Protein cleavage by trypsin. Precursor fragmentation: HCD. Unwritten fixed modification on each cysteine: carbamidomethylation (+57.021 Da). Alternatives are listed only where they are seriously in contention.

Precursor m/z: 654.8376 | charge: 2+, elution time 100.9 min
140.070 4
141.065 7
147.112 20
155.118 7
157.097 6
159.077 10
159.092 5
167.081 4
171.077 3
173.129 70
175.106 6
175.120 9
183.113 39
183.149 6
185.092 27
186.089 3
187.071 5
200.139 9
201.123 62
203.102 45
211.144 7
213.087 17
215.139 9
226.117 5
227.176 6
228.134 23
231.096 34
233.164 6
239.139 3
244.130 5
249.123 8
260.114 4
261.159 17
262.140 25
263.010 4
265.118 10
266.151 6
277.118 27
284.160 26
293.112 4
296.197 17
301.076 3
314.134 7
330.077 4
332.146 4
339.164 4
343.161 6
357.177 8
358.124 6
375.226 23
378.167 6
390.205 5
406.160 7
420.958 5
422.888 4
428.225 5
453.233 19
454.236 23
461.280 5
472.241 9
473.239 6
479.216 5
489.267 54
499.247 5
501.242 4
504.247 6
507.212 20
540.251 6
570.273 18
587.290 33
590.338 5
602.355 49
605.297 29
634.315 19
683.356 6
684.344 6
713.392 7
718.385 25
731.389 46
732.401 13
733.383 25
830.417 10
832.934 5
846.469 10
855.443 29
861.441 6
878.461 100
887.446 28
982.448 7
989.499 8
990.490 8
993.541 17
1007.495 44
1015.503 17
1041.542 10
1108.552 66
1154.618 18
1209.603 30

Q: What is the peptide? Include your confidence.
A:
1) VTTEFEINLDK - near certain

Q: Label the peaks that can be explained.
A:
y7	878.46
a2	173.13
y9	1108.55
b2	201.12
y4	489.27
y5	602.36
y6	731.39
internal TT	203.10
y8	1007.50
b2-18	183.11
internal TE	231.10
y10	1209.60
y10^2	605.30
internal EF	277.12
internal TT-18	185.09
b3-18	284.16
y2	262.14
internal IN	228.13
y3	375.23
y1	147.11
internal TE-18	213.09
internal IN-28	200.14
y4-17	472.24
y8-18	989.50
internal EF-28	249.12
internal EIN	357.18
y8-17	990.49
internal EFE	406.16
y6-18	713.39
internal TTE-18	314.13
y8^2	504.25
internal TT-28	175.11
internal TEF	378.17
y7-17	861.44
internal NLD	343.16
internal FEI	390.21
y2-18	244.13
internal TTEF	479.22
internal TTE	332.15
internal EIN-18	339.16

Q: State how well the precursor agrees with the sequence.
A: The calculated m/z is 654.8377, so the error is -0.2 ppm.

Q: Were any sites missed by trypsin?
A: No missed sites.

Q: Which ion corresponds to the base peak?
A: m/z 878.461, ion y7, the last 7 residues (FEINLDK), charge 1+.

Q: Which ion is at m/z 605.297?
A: That peak, m/z 605.297, is y10^2: the last 10 residues (TTEFEINLDK), charge 2+.